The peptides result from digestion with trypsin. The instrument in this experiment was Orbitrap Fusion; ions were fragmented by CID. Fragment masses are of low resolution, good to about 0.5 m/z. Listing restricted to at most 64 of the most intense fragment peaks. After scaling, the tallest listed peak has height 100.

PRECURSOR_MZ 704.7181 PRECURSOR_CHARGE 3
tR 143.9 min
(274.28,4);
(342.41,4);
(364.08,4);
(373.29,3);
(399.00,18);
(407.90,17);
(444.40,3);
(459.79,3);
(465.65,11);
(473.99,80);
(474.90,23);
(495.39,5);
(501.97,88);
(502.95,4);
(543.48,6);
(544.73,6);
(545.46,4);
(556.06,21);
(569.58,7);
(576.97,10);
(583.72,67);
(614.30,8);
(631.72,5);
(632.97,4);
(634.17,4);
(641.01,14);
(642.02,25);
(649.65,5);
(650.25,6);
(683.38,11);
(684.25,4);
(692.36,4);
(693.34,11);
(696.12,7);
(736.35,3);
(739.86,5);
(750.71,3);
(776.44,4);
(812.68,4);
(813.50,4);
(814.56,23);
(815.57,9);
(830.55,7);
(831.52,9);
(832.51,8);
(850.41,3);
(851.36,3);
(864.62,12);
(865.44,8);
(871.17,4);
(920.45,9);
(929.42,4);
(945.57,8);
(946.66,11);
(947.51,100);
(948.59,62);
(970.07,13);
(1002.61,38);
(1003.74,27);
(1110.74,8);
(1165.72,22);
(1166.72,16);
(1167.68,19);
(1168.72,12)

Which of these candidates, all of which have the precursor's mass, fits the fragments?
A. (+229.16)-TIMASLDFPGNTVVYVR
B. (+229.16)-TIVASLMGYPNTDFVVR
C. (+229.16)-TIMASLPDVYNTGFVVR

Choice B, (+229.16)-TIVASLMGYPNTDFVVR.

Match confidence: 0.99
Peak identities: {"274.28": "y2", "373.29": "y3", "736.35": "y6", "850.41": "y7", "947.51": "y8", "473.99": "y8 2+", "556.06": "y9 2+", "1167.68": "y10", "444.40": "b2", "543.48": "b3", "614.30": "b4", "814.56": "b6", "407.90": "b6 2+", "945.57": "b7", "1002.61": "b8", "501.97": "b8 2+", "1165.72": "b9", "583.72": "b9 2+", "920.45": "b15 2+", "641.01": "y11-H2O 2+", "776.44": "y14-H2O 2+", "683.38": "b5-H2O", "684.25": "b5-H2O iso1", "815.57": "b6 iso1", "948.59": "y8 iso1", "1003.74": "b8 iso1", "1166.72": "b9 iso1", "1168.72": "y10 iso1"}